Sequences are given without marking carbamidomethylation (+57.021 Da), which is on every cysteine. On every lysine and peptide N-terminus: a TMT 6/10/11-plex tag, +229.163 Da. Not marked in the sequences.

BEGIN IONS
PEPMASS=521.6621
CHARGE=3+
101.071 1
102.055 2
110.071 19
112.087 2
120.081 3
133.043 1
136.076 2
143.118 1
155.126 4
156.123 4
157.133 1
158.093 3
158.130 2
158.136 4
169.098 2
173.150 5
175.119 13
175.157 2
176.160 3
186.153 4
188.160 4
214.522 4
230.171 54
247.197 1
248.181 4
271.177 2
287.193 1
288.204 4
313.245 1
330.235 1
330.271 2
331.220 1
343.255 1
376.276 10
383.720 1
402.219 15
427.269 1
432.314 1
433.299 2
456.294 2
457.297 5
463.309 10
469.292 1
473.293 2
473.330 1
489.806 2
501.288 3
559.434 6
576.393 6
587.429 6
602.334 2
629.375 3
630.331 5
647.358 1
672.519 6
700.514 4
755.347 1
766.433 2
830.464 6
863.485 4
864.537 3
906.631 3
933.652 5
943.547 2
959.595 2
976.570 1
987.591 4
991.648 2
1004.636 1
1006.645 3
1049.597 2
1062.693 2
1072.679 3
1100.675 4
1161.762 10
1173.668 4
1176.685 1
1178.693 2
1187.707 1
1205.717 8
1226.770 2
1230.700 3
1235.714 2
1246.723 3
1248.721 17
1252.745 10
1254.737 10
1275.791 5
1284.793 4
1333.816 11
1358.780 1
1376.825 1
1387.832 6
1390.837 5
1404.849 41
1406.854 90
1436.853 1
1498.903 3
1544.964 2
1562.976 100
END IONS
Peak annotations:
- 376.28: y1 +K
- 463.31: y2 +S
- 576.39: y3 +L
- 933.65: y4 +K
- 1062.69: y5 +E
- 1161.76: y6 +V
- 287.19: b1 +G
- 402.22: b2 +D
- 501.29: b3 +V
- 630.33: b4 +E
- 987.59: b5 +K
- 1100.68: b6 +L
- 1187.71: b7 +S
- 473.29: a3
- 602.33: a4
- 959.60: a5
- 1072.68: a6
- 1562.98: parent
- 102.06: imm(E)
- 230.17: whole tag
Leading candidate: GDVEKLSK
Match confidence: 90%
Error: -0.2 ppm
Matched intensity: 37%
Backbone bonds with an ion: 7 of 7
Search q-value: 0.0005
From protein: Actin-related protein 2 (ACTR2, P61160)
Residues: 332-339
Neutral mass: 1561.964 Da

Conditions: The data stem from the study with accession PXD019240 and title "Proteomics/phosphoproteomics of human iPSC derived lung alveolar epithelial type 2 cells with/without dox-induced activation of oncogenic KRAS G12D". Taxonomy: Homo sapiens. Sample conditions: strain: iPSC line with NKX2-1 GFP and SFTPC tdTomato reporters; material: iPSC-derived alveolar epithelial type 2 cells; genotype: doxycycline-inducible KRAS G12D in AAVS1; extract: whole proteome; tmt mix: doxycycline vs vehicle. The proteins had been digested by trypsin. The peptides were measured on Q Exactive HF-X. The peak lists were processed by MaxQuant, which moves fragments of known charge to their 1+ m/z.